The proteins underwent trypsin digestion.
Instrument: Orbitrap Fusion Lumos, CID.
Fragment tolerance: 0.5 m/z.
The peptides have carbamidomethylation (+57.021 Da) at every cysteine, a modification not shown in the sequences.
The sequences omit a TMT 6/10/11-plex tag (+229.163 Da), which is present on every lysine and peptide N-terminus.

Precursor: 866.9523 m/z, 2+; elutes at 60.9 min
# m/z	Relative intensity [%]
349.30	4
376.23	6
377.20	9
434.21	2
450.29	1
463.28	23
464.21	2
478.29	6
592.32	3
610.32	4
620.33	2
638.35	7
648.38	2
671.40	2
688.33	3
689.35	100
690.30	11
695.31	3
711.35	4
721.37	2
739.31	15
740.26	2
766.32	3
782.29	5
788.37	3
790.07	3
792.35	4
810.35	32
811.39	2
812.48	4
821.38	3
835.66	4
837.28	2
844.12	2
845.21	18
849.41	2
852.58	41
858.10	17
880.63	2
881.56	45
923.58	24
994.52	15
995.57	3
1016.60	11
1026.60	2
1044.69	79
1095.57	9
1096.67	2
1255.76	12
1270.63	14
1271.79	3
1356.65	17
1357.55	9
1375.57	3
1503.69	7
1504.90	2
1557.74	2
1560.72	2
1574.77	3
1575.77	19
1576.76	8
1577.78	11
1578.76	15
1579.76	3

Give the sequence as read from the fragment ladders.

Precursor record: m/z 866.9523 | charge 2+ | neutral mass 1731.890 Da.

y series (read from the C-terminus; start 19.018, water plus a proton):
y1 376.23: +357.21 = K(+229.16)
y2 463.28: +87.05 = S
y3 592.32: +129.04 = E
y4 689.35: +97.03 = P
y5 852.58: +163.23 = Y
y6 923.58: +71.00 = A
y7 994.52: +70.94 = A
y8 1095.57: +101.05 = T
y9 1255.76: +160.19 = C(+57.02)
y10 1356.65: +100.89 = T
The last y ion falls 376.25 short of MH+, which corresponds to F with the terminal +229.16

b-ion series, N-terminus onward, starting at 1.007 (a proton):
b1 377.20: +376.19 = F with the terminal +229.16
b2 478.29: +101.09 = T
b3 638.35: +160.06 = C(+57.02)
b4 739.31: +100.96 = T
b5 810.35: +71.04 = A
b6 881.56: +71.21 = A
b 1270.63: +389.07 = an unread stretch
End of the b ladder to MH+ - H2O: 444.26 = possibly K(+229.16) + S (order not shown)

The peptide in the match is FTCTAAYPESK, at 1731.891 Da by calculation.

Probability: 0.99
Explained peaks: 349.30 [a1] | 376.23 [y1] | 377.20 [b1] | 450.29 [a2] | 463.28 [y2] | 464.21 [y2 isotope] | 478.29 [b2] | 592.32 [y3] | 610.32 [a3] | 620.33 [b3-H2O] | 638.35 [b3] | 671.40 [y4-H2O] | 689.35 [y4] | 690.30 [y4 isotope] | 711.35 [a4] | 721.37 [b4-H2O] | 739.31 [b4] | 740.26 [b4 isotope] | 792.35 [b5-H2O] | 810.35 [b5] | 811.39 [b5 isotope] | 852.58 [y5] | 858.10 [p-H2O++] | 881.56 [b6] | 923.58 [y6] | 994.52 [y7] | 995.57 [y7 isotope] | 1095.57 [y8] | 1096.67 [y8 isotope] | 1255.76 [y9] | 1270.63 [b9] | 1271.79 [b9 isotope] | 1356.65 [y10]